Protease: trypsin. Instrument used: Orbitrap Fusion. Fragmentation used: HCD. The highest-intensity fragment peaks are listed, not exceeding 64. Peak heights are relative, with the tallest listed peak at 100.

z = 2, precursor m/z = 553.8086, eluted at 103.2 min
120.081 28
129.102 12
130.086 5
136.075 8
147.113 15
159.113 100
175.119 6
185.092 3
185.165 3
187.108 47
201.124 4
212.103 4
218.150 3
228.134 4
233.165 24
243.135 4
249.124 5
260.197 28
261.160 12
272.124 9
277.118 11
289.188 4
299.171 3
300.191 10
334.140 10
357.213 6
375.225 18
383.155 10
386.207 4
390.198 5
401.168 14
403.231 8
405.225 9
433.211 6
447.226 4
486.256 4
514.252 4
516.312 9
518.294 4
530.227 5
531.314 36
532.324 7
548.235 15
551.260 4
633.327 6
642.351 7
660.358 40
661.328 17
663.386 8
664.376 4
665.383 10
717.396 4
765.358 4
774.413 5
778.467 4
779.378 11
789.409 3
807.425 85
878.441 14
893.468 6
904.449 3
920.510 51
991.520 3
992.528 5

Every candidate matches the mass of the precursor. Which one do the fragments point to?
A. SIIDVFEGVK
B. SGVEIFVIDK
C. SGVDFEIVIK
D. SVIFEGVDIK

D: SVIFEGVDIK. Ion matches (b and y): 2 for A, 4 for B, 2 for C and 10 for D.

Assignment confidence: 0.99
Marked peaks:
| m/z | ion |
|---|---|
| 120.081 | Imm-F |
| 129.102 | y1-18 |
| 130.086 | y1-17 |
| 147.113 | y1 |
| 159.113 | a2 |
| 187.108 | b2 |
| 233.165 | internal-IF-28 |
| 249.124 | internal-FE-28 |
| 260.197 | y2 |
| 261.160 | internal-IF |
| 272.124 | internal-GVD |
| 277.118 | internal-FE |
| 300.191 | b3 |
| 334.140 | internal-FEG |
| 357.213 | y3-18 |
| 375.225 | y3 |
| 401.168 | internal-EGVD |
| 433.211 | internal-FEGV |
| 447.226 | internal-IFEG |
| 531.314 | y5 |
| 633.327 | b6 |
| 642.351 | y6-18 |
| 660.358 | y6 |
| 789.409 | y7-18 |
| 807.425 | y7 |
| 920.510 | y8 |